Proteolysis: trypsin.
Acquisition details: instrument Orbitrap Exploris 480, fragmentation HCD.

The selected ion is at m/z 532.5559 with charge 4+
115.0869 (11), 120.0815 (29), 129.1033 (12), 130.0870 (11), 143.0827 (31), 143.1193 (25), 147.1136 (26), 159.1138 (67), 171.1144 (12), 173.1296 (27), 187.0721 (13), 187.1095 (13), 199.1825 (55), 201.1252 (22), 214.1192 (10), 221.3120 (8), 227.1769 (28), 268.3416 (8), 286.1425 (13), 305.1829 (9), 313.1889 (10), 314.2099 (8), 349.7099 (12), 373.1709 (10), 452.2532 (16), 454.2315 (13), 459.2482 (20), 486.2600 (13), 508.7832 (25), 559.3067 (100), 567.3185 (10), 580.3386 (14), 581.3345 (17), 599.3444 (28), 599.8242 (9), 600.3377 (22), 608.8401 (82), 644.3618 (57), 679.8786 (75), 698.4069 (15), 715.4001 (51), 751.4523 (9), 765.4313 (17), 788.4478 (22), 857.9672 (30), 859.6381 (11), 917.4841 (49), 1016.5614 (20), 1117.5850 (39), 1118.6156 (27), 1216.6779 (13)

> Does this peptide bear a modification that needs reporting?
The answer is no.

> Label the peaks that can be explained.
{"147.1136": "y1+ +K", "305.1829": "y3+ +SA", "452.2532": "y4+ +F", "788.4478": "y7+ +AHK", "917.4841": "y8+ +E", "459.2482": "y8++", "1016.5614": "y9+ +V", "508.7832": "y9++", "559.3067": "y10++ +T", "1216.6779": "y11+ +V", "608.8401": "y11++", "644.3618": "y12++ +A", "679.8786": "y13++ +A", "715.4001": "y14++ +A", "857.9672": "y17++ +GEV", "227.1769": "b2+ +IL", "314.2099": "b3+ +S", "599.3444": "b6+ +VGE", "698.4069": "b7+ +V", "129.1033": "y1-H2O+", "130.0870": "y1-NH3+", "201.1252": "y2-NH3+", "581.3345": "b6-H2O+", "765.4313": "b16-H2O++", "199.1825": "a2+", "115.0869": "internal AA-CO", "143.0827": "internal AA", "143.1193": "internal VA-CO", "159.1138": "internal SV-CO", "171.1144": "internal VA", "187.0721": "internal GE", "187.1095": "internal SV", "214.1192": "internal AAA", "286.1425": "internal VGE", "313.1889": "internal VAAA", "120.0815": "F immonium"}

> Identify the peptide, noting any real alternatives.
1. ILSVGEVAAAVTVEAHKFSAK [0.99]